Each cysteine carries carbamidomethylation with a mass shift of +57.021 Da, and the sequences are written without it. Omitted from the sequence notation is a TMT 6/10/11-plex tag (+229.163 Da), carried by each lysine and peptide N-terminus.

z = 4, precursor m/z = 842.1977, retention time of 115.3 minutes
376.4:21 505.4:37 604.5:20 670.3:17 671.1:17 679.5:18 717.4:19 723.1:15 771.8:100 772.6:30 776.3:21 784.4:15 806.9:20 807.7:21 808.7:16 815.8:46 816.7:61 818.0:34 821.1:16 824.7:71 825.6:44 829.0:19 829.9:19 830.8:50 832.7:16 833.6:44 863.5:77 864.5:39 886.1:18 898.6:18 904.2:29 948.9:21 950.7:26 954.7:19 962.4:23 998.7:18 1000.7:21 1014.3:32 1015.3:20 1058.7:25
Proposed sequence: APPPPSSPPPGGAPDGSEPSPDFPALLVEK, probability 0.90
Modified residues: only the fixed ones
Molecular formula: C148[13C]8H239N33[15N]2O47
Precursor mass error: +0.6 ppm
Share of listed intensity explained: 37%
Backbone bonds with an ion: 10 of 29
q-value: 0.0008
From protein: Phosphatidylinositol 3-kinase regulatory subunit beta (PIK3R2, O00459)
Order not fixed by the main ion series: A1-S7, P8-A13, P14-E18, P21-F23, P24-L26
Marked peaks:
376.4 21 y_1
505.4 37 y_2
604.5 20 y_3
670.3 17 ?
671.1 17 ?
679.5 18 y_10++
717.4 19 y_4
723.1 15 y_11++
771.8 100 y_12++
772.6 30 ?
776.3 21 b_15++ or b_6
784.4 15 ?
806.9 20 ?
807.7 21 ?
808.7 16 ?
815.8 46 ?
816.7 61 ?
818.0 34 ?
821.1 16 ?
824.7 71 ?
825.6 44 ?
829.0 19 ?
829.9 19 ?
830.8 50 ?
832.7 16 ?
833.6 44 ?
863.5 77 b_7
864.5 39 b_7 isotope
886.1 18 ?
898.6 18 ?
904.2 29 b_18-H2O++
948.9 21 ?
950.7 26 ?
954.7 19 ?
962.4 23 ?
998.7 18 y_7
1000.7 21 ?
1014.3 32 y_17++
1015.3 20 ?
1058.7 25 ?

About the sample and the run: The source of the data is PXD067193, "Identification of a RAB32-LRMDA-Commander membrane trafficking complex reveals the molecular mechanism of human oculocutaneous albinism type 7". Organism: Homo sapiens. Sample details: material: GFP-trap pulldown from cultured cells; treatment: GFP-trap pull-down; method: TMT 10plex, high-pH fractionated, SPS-MS3, Proteome Discoverer result file. Enzyme: trypsin. Fragmentation: CID. Fragments were measured at unit resolution, so match them within 0.5 m/z.